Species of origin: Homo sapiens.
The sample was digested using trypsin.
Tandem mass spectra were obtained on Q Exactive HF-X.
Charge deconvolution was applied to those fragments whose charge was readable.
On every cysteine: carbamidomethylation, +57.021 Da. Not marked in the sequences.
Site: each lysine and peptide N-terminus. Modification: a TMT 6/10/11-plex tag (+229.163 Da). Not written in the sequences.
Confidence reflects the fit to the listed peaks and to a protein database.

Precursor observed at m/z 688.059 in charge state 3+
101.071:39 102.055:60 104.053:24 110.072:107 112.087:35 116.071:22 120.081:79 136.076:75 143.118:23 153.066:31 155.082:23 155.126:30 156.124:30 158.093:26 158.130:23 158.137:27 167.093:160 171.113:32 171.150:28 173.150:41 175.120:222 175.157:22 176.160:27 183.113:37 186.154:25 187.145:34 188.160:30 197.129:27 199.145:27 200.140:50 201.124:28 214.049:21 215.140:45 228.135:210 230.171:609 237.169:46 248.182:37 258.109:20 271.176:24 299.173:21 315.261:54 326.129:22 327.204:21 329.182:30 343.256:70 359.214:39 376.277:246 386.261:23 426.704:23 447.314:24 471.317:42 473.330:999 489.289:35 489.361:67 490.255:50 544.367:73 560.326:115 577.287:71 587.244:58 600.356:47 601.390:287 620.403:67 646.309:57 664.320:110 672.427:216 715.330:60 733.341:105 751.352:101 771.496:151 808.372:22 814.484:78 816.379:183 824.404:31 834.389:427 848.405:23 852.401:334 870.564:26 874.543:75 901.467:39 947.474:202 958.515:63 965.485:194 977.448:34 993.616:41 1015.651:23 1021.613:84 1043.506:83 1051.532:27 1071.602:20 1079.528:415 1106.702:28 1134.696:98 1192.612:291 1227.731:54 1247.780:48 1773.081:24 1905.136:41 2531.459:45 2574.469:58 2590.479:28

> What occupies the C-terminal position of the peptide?
K, lysine.

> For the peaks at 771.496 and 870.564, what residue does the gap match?
Observed 99.068, residue mass 99.068, matched to valine (V).

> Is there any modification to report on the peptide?
No.

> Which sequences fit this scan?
{"EMSSSTLNLVVAGAPK": 0.99}

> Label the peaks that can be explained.
473.33 = y2; 230.17 = intact tag; 834.39 = b6-H2O; 1079.53 = b8; 852.40 = b6; 1192.61 = b9; 601.39 = y4; 376.28 = y1; 672.43 = y5; 228.14 = internal LN; 947.47 = b7-H2O; 965.49 = b7; 771.50 = y6; 664.32 = b4; 733.34 = b5-H2O; 751.35 = b5; 544.37 = y3; 577.29 = b3; 102.06 = E immonium; 646.31 = b4-H2O; 490.26 = b2; 200.14 = internal LN-CO; 237.17 = y2++; 215.14 = internal TL; 359.21 = b1; 187.15 = internal TL-CO; 171.11 = internal VA; 824.40 = a6; 329.18 = internal TLN; 171.15 = internal VV-CO; 1051.53 = a8; 197.13 = internal TL-H2O; 199.15 = internal VV; 870.56 = y7; 104.05 = M immonium; 143.12 = internal VA-CO; 327.20 = internal NLV; 299.17 = internal VAGA